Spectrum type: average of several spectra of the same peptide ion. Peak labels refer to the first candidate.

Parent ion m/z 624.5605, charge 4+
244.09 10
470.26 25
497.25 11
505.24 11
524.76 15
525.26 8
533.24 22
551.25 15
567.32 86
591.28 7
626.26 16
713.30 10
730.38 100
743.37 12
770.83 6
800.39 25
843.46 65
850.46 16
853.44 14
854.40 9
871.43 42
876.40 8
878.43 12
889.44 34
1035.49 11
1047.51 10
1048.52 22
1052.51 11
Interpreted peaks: {"470.26": "y4", "567.32": "y5", "730.38": "y6", "843.46": "y7", "244.09": "b2", "551.25": "b5", "889.44": "b9", "1052.51": "b10", "591.28": "b11²⁺", "713.30": "b13²⁺", "533.24": "b5-H2O", "743.37": "b7-H2O", "800.39": "b8-H2O", "871.43": "b9-H2O", "497.25": "int. YPHV"}
Candidate: ENLGHPLGAYEEDNLIYPHVSK - 90%
Formula: C112H167N29O36
Stretches of unproven order: E1-N2, L3-H5, P6-A9, E12-D13, N14-L15, H19-K22

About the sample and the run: This one is from Zea mays. The fragmentation method was CID.